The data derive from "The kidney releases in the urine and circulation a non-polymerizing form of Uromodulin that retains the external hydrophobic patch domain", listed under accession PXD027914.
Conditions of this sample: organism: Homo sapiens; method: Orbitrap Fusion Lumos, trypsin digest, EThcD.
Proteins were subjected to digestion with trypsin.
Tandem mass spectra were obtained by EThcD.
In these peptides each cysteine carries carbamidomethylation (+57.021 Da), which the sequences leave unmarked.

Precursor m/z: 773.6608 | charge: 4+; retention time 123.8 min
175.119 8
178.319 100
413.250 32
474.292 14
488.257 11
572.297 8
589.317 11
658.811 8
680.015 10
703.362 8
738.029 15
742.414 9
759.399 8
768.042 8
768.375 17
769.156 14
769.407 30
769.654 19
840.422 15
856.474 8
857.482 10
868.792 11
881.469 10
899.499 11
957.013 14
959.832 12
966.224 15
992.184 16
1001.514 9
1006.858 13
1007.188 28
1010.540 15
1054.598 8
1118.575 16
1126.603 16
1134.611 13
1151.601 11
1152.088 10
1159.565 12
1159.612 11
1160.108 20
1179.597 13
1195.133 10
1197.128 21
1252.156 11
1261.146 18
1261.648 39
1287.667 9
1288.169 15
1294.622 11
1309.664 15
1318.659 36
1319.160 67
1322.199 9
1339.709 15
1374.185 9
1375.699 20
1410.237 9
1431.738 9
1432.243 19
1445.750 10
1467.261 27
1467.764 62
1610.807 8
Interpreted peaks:
- 175.119: y1 +R
- 488.257: y5
- 1054.598: y11
- 1322.199: z26^2+
- 1252.156: b24^2+
- 1339.709: c26^2+
- 1432.243: c28^2+ +NA
- 1467.764: c29^2+ +A
- 769.156: prec-H2O^4+
- 769.407: prec-NH3^4+
- 769.654: prec-NH3^4+ 13C
Interpretation: M[Oxidation]IATSERPDIPVIEANANVPLLAATGNAAR
Match probability: 0.60
Close rivals: nothing close